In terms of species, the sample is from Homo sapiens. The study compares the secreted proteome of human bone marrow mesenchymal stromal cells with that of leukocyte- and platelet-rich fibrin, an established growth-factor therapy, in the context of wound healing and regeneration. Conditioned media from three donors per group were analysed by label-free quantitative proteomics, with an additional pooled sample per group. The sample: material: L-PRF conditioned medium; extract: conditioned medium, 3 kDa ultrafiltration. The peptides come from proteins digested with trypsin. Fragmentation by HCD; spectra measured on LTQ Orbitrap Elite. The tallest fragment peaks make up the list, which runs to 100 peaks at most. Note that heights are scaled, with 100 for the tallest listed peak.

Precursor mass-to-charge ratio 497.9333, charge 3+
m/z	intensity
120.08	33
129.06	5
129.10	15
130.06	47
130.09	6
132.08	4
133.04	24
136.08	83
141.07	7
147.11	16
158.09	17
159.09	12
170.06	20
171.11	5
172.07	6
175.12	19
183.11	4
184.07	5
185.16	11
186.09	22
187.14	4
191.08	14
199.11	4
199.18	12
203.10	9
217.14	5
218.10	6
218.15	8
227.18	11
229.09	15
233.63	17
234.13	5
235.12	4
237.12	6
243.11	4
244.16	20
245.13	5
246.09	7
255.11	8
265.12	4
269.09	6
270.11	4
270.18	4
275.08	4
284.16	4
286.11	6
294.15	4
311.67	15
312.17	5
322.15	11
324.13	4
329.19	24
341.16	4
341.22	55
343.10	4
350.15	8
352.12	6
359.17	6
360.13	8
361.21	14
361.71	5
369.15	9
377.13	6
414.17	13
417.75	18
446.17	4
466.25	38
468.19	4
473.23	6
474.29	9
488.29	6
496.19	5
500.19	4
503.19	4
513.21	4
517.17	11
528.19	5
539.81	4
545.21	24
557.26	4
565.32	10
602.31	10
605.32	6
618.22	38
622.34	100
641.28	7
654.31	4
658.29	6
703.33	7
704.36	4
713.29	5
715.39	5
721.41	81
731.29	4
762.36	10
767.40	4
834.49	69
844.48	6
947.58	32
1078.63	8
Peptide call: [Carbamidomethyl]-AGNNMLLVGVHGPR
Estimated confidence: favoured, 70%
Measured neutral mass: 1490.778 Da
Ions assigned: 129.06 b1 | 158.09 a2 | 172.07 int GN | 175.12 y1 | 186.09 b2 | 199.18 int LL-28 | 217.14 int ML-28 | 218.10 int NM-28 | 227.18 int LL | 229.09 int NN | 233.63 y4^2 | 245.13 int ML | 246.09 int NM | 270.18 int LVG | 286.11 int GNN | 294.15 int GVH | 311.67 y6^2 | 312.17 y3-17 | 329.19 y3 | 359.17 int NML | 360.13 int NNM | 361.21 y7^2 | 414.17 b4 | 417.75 y8^2 | 466.25 y4 | 474.29 y9^2 | 528.19 b5-17 | 539.81 y10^2 | 545.21 b5 | 565.32 y5 | 605.32 y6-17 | 622.34 y6 | 641.28 b6-17 | 658.29 b6 | 721.41 y7 | 834.49 y8 | 947.58 y9 | 1078.63 y10